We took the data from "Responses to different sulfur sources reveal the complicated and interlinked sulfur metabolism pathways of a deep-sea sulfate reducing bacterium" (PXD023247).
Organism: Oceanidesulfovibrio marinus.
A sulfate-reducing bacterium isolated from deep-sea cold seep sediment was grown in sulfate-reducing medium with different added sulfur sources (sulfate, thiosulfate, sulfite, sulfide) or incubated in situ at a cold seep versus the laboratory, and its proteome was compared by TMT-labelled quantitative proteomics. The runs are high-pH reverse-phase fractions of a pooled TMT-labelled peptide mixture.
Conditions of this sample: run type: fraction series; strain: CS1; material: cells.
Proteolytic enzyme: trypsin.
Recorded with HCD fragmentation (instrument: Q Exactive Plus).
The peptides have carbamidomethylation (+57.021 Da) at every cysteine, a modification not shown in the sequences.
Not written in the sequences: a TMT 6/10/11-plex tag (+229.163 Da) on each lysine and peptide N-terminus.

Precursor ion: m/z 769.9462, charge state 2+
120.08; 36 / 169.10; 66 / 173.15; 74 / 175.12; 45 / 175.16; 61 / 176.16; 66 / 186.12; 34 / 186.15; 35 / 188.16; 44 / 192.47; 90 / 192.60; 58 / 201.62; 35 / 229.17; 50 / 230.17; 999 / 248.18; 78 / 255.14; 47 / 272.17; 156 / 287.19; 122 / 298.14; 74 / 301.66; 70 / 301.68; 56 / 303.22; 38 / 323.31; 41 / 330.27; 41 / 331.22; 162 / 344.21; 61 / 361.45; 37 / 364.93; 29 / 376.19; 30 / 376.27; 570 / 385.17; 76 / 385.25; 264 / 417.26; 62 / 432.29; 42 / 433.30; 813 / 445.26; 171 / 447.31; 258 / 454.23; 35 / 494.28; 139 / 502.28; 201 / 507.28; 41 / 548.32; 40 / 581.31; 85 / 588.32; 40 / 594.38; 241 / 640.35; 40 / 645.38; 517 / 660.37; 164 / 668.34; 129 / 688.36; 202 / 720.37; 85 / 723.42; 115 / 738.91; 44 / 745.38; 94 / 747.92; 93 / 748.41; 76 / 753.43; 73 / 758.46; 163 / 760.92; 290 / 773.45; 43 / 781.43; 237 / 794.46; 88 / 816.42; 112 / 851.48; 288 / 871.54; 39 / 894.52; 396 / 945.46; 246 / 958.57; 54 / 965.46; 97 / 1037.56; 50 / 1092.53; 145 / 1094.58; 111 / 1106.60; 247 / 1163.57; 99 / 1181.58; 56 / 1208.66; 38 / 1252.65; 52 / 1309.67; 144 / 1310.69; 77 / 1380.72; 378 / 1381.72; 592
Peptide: TYSSILPDGK (0.99)
Precursor mass error: +1.4 ppm | Share of listed intensity explained: 42% | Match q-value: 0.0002 | Stretches of unproven order: none
Matched peaks: {"intact tag": 230.17, "a1": 303.22, "b1": 331.22, "y1": 376.27, "y2": 433.30, "b2": 494.28, "y3": 548.32, "b3": 581.31, "a4": 640.35, "y4": 645.38, "b4": 668.34, "a5": 753.43, "y5": 758.46, "b5": 781.43, "y6": 871.54, "b6": 894.52, "y7": 958.57, "b8": 1106.60, "y9": 1208.66}
Probable second peptide in the scan: GGTGWGAEFAK [z=2] - b2 344.21, b3 445.26, y2 447.31, b4 502.28, y3 594.38, b5 688.36, y4 723.42, b6 745.38, y5 794.46, b7 816.42, y6 851.48, b8 945.46, y7 1037.56, b9 1092.53, y8 1094.58, b10 1163.57, y10 1252.65